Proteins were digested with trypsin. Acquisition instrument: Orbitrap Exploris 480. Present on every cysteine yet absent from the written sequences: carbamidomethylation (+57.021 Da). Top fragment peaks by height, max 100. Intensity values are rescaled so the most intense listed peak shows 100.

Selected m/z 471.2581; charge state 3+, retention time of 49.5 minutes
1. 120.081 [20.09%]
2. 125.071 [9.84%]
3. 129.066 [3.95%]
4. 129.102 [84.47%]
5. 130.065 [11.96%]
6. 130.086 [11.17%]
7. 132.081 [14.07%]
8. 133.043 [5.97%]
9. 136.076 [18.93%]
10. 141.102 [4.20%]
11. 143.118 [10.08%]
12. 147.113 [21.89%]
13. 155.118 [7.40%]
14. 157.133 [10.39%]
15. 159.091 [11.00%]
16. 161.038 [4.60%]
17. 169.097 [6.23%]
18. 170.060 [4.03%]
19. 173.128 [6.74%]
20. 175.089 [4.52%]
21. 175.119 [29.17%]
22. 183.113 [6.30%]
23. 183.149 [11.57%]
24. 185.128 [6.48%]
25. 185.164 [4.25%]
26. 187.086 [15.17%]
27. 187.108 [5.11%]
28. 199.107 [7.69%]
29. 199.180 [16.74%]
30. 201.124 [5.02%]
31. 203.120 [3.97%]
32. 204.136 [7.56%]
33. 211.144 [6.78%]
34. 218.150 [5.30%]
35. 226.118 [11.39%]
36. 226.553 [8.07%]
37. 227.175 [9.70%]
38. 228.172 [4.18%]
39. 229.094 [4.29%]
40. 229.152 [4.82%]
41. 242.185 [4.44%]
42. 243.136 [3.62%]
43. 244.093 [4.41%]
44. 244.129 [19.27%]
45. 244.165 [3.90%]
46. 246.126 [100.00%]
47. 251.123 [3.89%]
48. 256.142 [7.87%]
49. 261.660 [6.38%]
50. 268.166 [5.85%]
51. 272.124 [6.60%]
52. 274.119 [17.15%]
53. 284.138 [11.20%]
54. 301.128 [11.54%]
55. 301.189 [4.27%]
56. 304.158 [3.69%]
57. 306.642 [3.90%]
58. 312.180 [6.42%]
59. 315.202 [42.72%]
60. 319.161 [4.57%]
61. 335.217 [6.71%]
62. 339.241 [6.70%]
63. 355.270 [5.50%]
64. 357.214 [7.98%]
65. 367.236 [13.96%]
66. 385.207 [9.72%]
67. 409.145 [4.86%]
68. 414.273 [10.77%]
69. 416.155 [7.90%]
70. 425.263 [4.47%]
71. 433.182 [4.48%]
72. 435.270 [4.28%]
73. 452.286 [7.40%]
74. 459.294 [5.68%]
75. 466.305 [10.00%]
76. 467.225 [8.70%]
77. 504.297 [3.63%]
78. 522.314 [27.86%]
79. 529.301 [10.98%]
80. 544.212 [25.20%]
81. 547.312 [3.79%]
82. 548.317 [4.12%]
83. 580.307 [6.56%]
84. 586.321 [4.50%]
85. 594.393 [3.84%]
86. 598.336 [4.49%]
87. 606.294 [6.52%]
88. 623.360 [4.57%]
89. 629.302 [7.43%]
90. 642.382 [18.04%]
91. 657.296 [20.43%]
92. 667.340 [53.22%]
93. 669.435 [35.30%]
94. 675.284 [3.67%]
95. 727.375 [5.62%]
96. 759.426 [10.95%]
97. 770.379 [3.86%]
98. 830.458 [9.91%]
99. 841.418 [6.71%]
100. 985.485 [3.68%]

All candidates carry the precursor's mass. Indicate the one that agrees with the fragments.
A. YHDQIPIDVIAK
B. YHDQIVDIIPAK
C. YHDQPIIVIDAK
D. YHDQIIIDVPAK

It is D, YHDQIIIDVPAK. Matched ions (b and y): 6 for A, 7 for B, 5 for C and 11 for D.

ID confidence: confident
Ion assignments: {"y1+": 147.11, "y2+": 218.15, "y3+": 315.20, "y4+": 414.27, "y5+": 529.30, "y6+": 642.38, "b2+": 301.13, "b3+": 416.16, "b4+": 544.21, "b5+": 657.30, "b6+": 770.38, "y1-H2O+": 129.10, "y1-NH3+": 130.09, "y2-NH3+": 201.12, "y5-H2O++": 256.14, "y10-H2O++": 547.31, "a5+": 629.30, "int VPA": 268.17, "imm Y": 136.08}